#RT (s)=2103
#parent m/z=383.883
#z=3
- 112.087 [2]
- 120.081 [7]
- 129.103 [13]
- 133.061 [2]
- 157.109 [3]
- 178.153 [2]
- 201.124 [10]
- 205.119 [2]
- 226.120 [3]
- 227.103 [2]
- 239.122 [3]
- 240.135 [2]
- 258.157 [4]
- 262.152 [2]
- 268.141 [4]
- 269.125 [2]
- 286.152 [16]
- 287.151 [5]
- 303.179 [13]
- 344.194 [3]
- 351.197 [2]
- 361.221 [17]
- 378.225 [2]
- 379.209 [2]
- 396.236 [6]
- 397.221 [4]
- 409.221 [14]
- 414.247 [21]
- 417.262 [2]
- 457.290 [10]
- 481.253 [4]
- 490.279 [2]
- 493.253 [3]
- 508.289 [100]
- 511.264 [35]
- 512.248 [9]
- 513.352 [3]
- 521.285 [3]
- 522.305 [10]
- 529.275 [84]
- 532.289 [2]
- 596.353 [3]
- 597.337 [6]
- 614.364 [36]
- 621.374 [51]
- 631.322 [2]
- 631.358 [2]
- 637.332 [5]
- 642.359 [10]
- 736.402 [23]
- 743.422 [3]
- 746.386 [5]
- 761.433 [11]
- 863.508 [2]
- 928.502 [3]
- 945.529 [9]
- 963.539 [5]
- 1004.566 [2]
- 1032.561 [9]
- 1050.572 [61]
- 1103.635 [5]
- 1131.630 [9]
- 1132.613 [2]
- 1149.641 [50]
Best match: REKDLFRSV
Reliability: very high
Molecular formula: C50H84N16O15; Calculated monoisotopic mass: 1148.6302 Da; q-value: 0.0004; Stretches of unproven order: R1-E2
Fragment matches:
m/z 112.087: R-NH3 immonium
m/z 120.081: F immonium
m/z 205.119: y2
m/z 258.157: a2
m/z 268.141: b2-H2O
m/z 269.125: b2-NH3
m/z 286.152: b2
m/z 344.194: y3-NH3
m/z 361.221: y3
m/z 396.236: b3-H2O
m/z 397.221: b3-NH3
m/z 414.247: b3
m/z 417.262: internal LFR
m/z 490.279: y4-H2O
m/z 508.289: y4
m/z 511.264: b4-H2O
m/z 512.248: b4-NH3
m/z 529.275: b4
m/z 532.289: internal DLFR
m/z 614.364: a5
m/z 621.374: y5
m/z 642.359: b5
m/z 736.402: y6
m/z 928.502: b7-NH3
m/z 945.529: b7
m/z 1004.566: a8
m/z 1032.561: b8
m/z 1149.641: precursor

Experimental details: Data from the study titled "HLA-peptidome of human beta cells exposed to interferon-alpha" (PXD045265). This one is from Homo sapiens. The sample: strain: ECN90 beta-cell line; material: pancreatic beta cells; treatment: interferon-alpha; fraction: even HPLC fractions pool. The workflow contained no protease digestion step. Instrument used: Q Exactive HF.